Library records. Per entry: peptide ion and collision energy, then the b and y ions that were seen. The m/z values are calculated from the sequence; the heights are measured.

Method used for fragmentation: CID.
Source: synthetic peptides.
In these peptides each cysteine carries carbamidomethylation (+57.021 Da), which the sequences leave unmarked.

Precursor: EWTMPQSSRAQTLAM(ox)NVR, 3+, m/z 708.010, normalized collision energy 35
- 316.1292 (1) <b2>
- 388.2303 (1) <y3>
- 417.1768 (2) <b3>
- 510.2688 (1) <y9²⁺>
- 535.2657 (3) <y4>
- 548.2173 (1) <b4>
- 588.3193 (2) <y10²⁺>
- 606.3028 (5) <y5>
- 631.8353 (4) <y11²⁺>
- 675.3513 (10) <y12²⁺>
- 719.3868 (2) <y6>
- 739.3806 (2) <y13²⁺>
- 787.9070 (100) <y14²⁺>
- 820.4346 (4) <y7>
- 853.4272 (7) <y15²⁺>
- 867.9005 (1) <b15²⁺>
- 903.9511 (17) <y16²⁺>

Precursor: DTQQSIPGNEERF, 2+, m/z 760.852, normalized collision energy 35
- 451.2299 (1) <y3>
- 473.1991 (2) <b4>
- 560.2311 (3) <b5>
- 580.2725 (2) <y4>
- 652.8151 (2) <y11²⁺>
- 673.3151 (20) <b6>
- 678.3129 (3) <b12²⁺>
- 703.3389 (1) <y12²⁺>
- 751.3369 (3) <y6>
- 848.3897 (100) <y7>
- 961.4738 (4) <y8>
- 1048.5059 (4) <y9>
- 1176.5643 (2) <y10>

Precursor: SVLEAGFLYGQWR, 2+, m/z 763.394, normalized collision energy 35
- 361.1983 (25) <y2>
- 489.2568 (17) <y3>
- 546.2783 (100) <y4>
- 613.8013 (8) <y10²⁺>
- 670.3433 (42) <y11²⁺>
- 704.3614 (25) <b7>
- 709.3416 (83) <y5>
- 817.4454 (33) <b8>
- 822.4257 (58) <y6>
- 969.4941 (25) <y7>
- 980.5088 (67) <b9>
- 1026.5156 (67) <y8>
- 1037.5303 (17) <b10>
- 1097.5527 (25) <y9>
- 1165.5887 (42) <b11>
- 1226.5953 (8) <y10>
- 1351.6681 (17) <b12>

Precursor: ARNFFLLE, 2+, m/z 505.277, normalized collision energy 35
- 148.0604 (12) <y1>
- 228.1455 (2) <b2>
- 261.1445 (44) <y2>
- 342.1884 (1) <b3>
- 374.2286 (13) <y3>
- 375.2083 (9) <b6²⁺>
- 431.7503 (100) <b7²⁺>
- 489.2568 (6) <b4>
- 521.2970 (5) <y4>
- 636.3253 (21) <b5>
- 749.4093 (78) <b6>
- 782.4083 (2) <y6>
- 862.4934 (94) <b7>